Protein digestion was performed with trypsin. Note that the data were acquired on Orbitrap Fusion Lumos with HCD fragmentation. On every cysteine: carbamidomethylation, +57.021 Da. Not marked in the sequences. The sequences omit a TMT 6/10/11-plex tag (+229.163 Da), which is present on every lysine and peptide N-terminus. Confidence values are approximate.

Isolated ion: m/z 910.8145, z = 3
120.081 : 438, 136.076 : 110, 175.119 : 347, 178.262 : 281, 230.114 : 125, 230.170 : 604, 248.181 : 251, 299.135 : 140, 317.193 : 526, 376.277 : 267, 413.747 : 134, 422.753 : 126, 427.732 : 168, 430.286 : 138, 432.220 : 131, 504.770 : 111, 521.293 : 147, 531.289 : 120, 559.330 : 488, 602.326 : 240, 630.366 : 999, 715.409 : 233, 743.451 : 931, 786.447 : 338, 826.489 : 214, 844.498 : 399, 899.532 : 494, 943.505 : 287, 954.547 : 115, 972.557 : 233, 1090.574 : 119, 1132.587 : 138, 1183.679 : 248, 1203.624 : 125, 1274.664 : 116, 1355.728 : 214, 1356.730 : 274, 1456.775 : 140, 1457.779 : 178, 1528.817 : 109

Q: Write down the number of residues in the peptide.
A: 25 amino acid residues.

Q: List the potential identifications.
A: SLEALTQCAATGDGNILALAVDAAR
Confidence in the match: near certain, 99%

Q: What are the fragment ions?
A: {"y1": 175.119, "int. TQ": 230.114, "tag ion": 230.170, "y3": 317.193, "b2": 430.286, "y4": 432.220, "y5": 531.289, "b3": 559.330, "y6": 602.326, "b4": 630.366, "y7": 715.409, "b5": 743.451, "y8": 786.447, "b6-H2O": 826.489, "b6": 844.498, "y9": 899.532, "b7-H2O": 954.547, "b7": 972.557, "b8": 1132.587, "y12": 1183.679, "b9": 1203.624, "b10": 1274.664, "y14": 1355.728, "y14 13C": 1356.730, "y15": 1456.775, "y15 13C": 1457.779}

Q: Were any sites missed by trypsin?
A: Missed cleavages: none.

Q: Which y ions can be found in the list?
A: y1, y3, y4, y5, y6, y7, y8, y9, y12, y14 and y15.